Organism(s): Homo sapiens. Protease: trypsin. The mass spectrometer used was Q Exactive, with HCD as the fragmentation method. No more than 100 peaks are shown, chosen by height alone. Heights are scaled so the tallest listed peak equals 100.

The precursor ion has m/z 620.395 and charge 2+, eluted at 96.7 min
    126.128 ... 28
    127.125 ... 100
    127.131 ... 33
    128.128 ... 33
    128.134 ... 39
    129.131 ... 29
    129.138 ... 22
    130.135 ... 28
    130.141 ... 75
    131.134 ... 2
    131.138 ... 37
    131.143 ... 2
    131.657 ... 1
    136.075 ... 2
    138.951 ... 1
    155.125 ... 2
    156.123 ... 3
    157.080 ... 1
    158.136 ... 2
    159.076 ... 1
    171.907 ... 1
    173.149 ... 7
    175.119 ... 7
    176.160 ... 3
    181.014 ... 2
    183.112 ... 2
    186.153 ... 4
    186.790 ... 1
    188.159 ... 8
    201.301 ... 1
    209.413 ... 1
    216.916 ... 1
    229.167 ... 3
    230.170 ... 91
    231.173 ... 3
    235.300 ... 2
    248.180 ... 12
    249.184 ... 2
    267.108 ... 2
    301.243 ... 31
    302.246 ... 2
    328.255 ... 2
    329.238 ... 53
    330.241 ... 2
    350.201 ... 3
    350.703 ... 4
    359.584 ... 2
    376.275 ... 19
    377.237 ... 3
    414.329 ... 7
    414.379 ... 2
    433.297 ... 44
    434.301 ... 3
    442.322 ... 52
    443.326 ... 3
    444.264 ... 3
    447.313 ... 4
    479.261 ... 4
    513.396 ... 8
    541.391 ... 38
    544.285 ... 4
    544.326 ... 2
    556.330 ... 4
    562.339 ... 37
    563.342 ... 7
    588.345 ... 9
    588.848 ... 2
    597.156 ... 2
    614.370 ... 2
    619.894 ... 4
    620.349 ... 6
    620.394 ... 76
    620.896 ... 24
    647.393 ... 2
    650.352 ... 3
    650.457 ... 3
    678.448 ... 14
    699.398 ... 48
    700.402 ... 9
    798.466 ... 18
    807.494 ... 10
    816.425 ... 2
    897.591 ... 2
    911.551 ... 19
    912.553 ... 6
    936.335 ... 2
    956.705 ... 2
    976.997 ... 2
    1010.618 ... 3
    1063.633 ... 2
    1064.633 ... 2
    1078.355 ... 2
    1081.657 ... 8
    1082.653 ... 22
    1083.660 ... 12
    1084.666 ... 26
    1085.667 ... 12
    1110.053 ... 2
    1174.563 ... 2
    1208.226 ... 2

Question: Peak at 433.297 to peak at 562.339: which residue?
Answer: Gap of 129.042 observed, consistent with residue mass 129.043 for glutamate (E).

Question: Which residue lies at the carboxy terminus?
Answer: The residue is lysine (K).

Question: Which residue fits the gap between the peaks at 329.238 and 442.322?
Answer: The observed gap, 113.084, agrees with the residue mass of leucine or isoleucine (L/I), 113.084.

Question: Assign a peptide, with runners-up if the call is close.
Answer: [TMT6plex]-VLVHEGK[TMT6plex], 0.99

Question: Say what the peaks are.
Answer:
tag reporter: 126.128
tag reporter: 127.125
tag reporter: 127.131
tag reporter: 128.128
tag reporter: 128.134
tag reporter: 129.131
tag reporter: 129.138
tag reporter: 130.135
tag reporter: 130.141
tag reporter: 131.134
tag reporter: 131.138
tag reporter: 131.143
whole tag: 230.170
whole tag+i: 231.173
int. HE: 267.108
a1: 301.243
a1+i: 302.246
b1: 329.238
b1+i: 330.241
y4^2: 350.201
y1: 376.275
a2: 414.329
y2: 433.297
y2+i: 434.301
b2: 442.322
b2+i: 443.326
int. LVHE: 479.261
a3: 513.396
b3: 541.391
y3-18: 544.326
y3: 562.339
y3+i: 563.342
prec^2: 620.394
prec^2+i: 620.896
a4: 650.457
b4: 678.448
y4: 699.398
y4+i: 700.402
y5: 798.466
b5: 807.494
y6: 911.551
y6+i: 912.553